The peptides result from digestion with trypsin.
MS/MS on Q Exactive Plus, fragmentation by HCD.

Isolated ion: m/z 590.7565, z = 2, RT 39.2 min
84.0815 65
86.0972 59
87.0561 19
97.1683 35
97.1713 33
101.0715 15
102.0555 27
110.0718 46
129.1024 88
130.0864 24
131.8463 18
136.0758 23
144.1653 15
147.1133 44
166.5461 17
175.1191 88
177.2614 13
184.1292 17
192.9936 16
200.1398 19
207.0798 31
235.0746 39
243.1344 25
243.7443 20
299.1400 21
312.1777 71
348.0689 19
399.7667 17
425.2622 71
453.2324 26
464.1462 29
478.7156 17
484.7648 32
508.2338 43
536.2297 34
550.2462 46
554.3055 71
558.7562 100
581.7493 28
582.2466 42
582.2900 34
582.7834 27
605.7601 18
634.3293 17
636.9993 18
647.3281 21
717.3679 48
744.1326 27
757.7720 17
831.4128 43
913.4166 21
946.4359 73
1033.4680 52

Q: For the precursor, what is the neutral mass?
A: 1179.498 Da, i.e. (m/z − 1.00728) × 2.

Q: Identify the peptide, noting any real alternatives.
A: M[Oxidation]SDNYELHR
Reliability: near certain

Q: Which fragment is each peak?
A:
ion	m/z
Imm-L/I	86.0972
Imm-N	87.0561
Imm-E	102.0555
Imm-H	110.0718
Imm-Y	136.0758
y1+	175.1191
a2+	207.0798
b2+	235.0746
internal-EL	243.1344
y2+	312.1777
y3+	425.2622
b4+	464.1462
y8-H2O++	508.2338
y4+	554.3055
precursor-CH4SO++	558.7562
precursor-H2O++	581.7493
precursor-NH3++	582.2466
y5+	717.3679
y6+	831.4128
y7+	946.4359
y8+	1033.4680

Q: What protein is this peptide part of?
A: PDGF- and VEGF-receptor related, isoform J (Pvr, E1JHB7), residues 1058 to 1066; the same sequence is also encoded elsewhere (other genes: 1).

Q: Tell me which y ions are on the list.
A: y1, y2, y3, y4, y5, y6, y7 and y8.

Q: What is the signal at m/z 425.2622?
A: For m/z 425.2622, the assignment is y3+: the last 3 residues (LHR), charge 1+.

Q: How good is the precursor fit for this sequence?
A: Calculated m/z: 590.7562; error: +0.5 ppm.